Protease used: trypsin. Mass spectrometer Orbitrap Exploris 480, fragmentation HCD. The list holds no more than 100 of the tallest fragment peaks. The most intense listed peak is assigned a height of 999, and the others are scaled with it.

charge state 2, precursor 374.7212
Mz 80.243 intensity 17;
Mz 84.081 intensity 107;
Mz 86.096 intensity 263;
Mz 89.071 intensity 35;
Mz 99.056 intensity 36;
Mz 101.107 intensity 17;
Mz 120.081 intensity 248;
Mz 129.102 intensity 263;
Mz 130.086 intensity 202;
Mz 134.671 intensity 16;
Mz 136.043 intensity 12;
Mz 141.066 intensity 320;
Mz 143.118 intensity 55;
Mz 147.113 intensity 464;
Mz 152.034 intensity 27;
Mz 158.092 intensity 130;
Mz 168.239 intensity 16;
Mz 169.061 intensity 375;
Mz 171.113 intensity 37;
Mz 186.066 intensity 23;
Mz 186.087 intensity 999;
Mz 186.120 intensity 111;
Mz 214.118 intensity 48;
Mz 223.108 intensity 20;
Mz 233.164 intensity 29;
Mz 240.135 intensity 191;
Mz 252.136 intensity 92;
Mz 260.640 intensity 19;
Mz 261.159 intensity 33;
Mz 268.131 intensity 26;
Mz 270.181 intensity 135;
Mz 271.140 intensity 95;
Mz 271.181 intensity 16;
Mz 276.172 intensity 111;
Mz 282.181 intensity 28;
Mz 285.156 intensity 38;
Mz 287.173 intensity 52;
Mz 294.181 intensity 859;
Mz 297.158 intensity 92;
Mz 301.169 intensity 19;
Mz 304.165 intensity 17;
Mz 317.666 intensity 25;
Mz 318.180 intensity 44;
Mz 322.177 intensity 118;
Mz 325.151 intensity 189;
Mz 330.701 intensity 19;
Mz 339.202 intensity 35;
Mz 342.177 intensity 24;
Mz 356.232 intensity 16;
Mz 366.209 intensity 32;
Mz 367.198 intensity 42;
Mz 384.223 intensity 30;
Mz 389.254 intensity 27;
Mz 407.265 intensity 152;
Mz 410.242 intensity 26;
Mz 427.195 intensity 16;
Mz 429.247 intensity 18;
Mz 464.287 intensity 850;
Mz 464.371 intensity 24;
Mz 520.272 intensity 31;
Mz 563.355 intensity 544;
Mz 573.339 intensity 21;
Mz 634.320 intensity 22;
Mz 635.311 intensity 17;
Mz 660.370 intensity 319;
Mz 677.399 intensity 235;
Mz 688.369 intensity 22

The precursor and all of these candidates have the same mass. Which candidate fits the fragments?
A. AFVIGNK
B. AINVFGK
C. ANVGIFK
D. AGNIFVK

The answer is C. Counting the matched b and y ions gives 5 for A, 3 for B, 11 for C and 3 for D.

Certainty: confident
Ions assigned:
ion	m/z
immonium K-NH3	84.08
immonium L/I	86.10
immonium K	101.11
immonium F	120.08
y1-H2O	129.10
y1-NH3	130.09
internal GI-CO	143.12
y1	147.11
a2	158.09
b2-NH3	169.06
internal GI	171.11
b2	186.09
internal NV	214.12
internal IF-CO	233.16
internal IF	261.16
b3-NH3	268.13
internal VGI	270.18
internal NVG	271.14
y2-H2O	276.17
y5^2	282.18
b3	285.16
y2	294.18
internal GIF	318.18
b4-NH3	325.15
y6^2	339.20
b4	342.18
parent-NH3^2	366.21
internal NVGI	384.22
y3-H2O	389.25
y3	407.27
y4	464.29
y5	563.36
y6-NH3	660.37
y6	677.40